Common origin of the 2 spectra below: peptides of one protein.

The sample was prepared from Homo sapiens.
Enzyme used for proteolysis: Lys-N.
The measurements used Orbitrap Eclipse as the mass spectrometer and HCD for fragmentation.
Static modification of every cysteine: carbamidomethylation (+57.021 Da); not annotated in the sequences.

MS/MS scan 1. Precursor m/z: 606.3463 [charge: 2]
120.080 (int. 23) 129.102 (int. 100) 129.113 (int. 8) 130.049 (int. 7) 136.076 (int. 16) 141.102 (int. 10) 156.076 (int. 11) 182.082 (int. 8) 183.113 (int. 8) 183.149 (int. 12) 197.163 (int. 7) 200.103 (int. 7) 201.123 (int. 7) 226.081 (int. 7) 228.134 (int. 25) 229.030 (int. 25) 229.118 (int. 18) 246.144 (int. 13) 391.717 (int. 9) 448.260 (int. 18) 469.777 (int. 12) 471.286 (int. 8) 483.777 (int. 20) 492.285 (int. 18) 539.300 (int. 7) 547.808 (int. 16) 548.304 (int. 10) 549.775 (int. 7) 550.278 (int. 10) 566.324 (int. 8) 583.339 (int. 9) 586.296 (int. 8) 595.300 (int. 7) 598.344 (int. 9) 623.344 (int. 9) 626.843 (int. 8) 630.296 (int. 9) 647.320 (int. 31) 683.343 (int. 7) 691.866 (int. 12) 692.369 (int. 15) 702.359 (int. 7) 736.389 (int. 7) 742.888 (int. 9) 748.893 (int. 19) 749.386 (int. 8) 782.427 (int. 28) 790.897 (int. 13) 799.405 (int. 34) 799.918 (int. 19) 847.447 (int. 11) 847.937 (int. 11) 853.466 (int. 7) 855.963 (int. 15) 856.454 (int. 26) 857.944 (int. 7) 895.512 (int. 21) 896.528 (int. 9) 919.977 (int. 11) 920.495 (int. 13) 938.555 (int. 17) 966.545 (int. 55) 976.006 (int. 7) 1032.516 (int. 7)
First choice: KWRPVDLAQV
Reliability: 99%
Ion assignments:
129.113 → immonium R
228.134 → y2-18
229.118 → y2-17
246.144 → y2
391.717 → b6^2
448.260 → b7^2
471.286 → b3
483.777 → b8^2
539.300 → b9-17^2
547.808 → b9^2
782.427 → b6
895.512 → b7
938.555 → a8
966.545 → b8

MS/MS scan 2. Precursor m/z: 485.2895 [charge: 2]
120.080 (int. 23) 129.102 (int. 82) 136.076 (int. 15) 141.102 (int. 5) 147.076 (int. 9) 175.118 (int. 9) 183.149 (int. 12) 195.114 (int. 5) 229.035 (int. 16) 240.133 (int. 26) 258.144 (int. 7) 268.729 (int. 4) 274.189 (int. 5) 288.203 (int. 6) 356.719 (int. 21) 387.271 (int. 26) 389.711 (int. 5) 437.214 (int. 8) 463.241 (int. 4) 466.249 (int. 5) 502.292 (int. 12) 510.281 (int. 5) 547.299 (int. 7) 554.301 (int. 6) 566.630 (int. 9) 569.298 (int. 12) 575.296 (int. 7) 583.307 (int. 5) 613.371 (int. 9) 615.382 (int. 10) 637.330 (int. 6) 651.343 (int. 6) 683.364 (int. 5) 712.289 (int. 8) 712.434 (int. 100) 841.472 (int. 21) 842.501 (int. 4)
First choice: KEPIDLRV
Reliability: 90%
Lower-ranked matches: KEPIVEVR 5%
Ion assignments (best match):
240.133 → b2-18
258.144 → b2
274.189 → y2
356.719 → y6^2
387.271 → y3
502.292 → y4
583.307 → b5
615.382 → y5
712.434 → y6
841.472 → y7

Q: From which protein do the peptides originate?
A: Neural cell adhesion molecule L1 (L1CAM, P32004).

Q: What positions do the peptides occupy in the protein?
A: KEPIDLRV (222-229), KWRPVDLAQV (832-841).

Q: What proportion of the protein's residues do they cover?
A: Out of 1257 residues, 18; that is 1%.